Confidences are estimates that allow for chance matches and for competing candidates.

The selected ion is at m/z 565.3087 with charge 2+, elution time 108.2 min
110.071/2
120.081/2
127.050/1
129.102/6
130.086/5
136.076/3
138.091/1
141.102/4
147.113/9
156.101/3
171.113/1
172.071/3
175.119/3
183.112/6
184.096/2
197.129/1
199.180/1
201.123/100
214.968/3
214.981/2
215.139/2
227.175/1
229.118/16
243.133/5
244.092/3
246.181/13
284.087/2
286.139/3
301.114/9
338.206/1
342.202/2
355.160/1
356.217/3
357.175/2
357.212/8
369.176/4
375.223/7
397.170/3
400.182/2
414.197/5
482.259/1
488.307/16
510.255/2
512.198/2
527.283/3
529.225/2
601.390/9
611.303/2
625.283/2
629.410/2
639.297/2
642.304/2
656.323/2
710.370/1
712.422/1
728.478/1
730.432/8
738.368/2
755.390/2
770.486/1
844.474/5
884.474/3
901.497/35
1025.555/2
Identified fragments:
147.11 → y1
246.18 → y2
375.22 → y3
488.31 → y4
601.39 → y5
730.43 → y6
844.47 → y7
901.50 → y8
229.12 → b2
286.14 → b3
400.18 → b4
529.23 → b5
642.30 → b6
755.39 → b7
129.10 → y1-H2O
130.09 → y1-NH3
357.21 → y3-H2O
712.42 → y6-H2O
884.47 → y8-NH3
512.20 → b5-NH3
625.28 → b6-NH3
738.37 → b7-NH3
201.12 → a2
171.11 → internal LG
172.07 → internal GN
199.18 → internal IL-CO
215.14 → internal EI-CO
227.18 → internal IL
243.13 → internal EI
244.09 → internal NE
301.11 → internal GNE
338.21 → internal EIL-H2O
342.20 → internal LEV
356.22 → internal EIL
357.18 → internal NEI
414.20 → internal LGNE
Rank 1: DLGNEILEVK [near certain, 99%]
Calculated monoisotopic mass: 1128.6027 Da; Residues whose order the peaks leave open: D1-L2

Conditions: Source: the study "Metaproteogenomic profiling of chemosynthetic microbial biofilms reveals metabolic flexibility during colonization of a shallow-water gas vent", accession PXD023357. Sample conditions: organism: microbial mat metagenome (Epsilon- and Gammaproteobacteria); material: filamentous microbial biofilm; setting: shallow-water marine gas vent, about 3 m depth; extract: total protein, Laemmli buffer and urea, in-gel trypsin digest; method: label-free nanoLC-MS/MS, C18, Q Exactive HF, data-dependent acquisition. Cleaved with trypsin.